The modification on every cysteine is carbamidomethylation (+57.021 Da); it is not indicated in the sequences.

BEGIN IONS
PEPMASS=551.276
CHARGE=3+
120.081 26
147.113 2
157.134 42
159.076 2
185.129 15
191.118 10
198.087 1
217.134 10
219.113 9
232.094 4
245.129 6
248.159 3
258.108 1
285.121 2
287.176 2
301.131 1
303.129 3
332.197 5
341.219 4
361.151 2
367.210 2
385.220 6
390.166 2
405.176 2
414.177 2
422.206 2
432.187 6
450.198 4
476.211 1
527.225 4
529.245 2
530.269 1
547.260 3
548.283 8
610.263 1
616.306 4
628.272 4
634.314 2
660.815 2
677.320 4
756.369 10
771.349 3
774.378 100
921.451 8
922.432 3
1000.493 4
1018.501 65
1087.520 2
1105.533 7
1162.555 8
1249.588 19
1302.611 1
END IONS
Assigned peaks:
  147.113 y1
  248.159 y2
  385.220 y3
  548.283 y4
  677.320 y5
  774.378 y6
  921.451 y7
  1018.501 y8
  1105.533 y9
  1162.555 y10
  1249.588 y11
  660.815 y12++
  185.129 b2
  332.197 b3
  367.210 y3-H2O
  530.269 y4-H2O
  756.369 y6-H2O
  1000.493 y8-H2O
  1087.520 y9-H2O
  1302.611 y12-H2O
  616.306 b7-H2O
  157.134 a2
  159.076 internal AS
  191.118 internal FA-CO
  217.134 internal PF-CO
  219.113 internal FA
  232.094 internal SGS
  245.129 internal PF
  301.131 internal YH
  303.129 internal ASGS
  390.166 internal PEY
  527.225 internal PEYH
  628.272 internal PEYHT
  771.349 internal PFPEYH
  120.081 F immonium
Ranked matches:
- AIFASGSPFPEYHTK (confident)
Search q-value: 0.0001
Species: Trichoplusia ni

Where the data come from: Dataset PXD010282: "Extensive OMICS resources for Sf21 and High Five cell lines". Species listed for the study: Spodoptera frugiperda and Trichoplusia ni. The protease used was trypsin. Peaks come from MaxQuant's processed lists, in which most multiply charged fragments are given as 1+.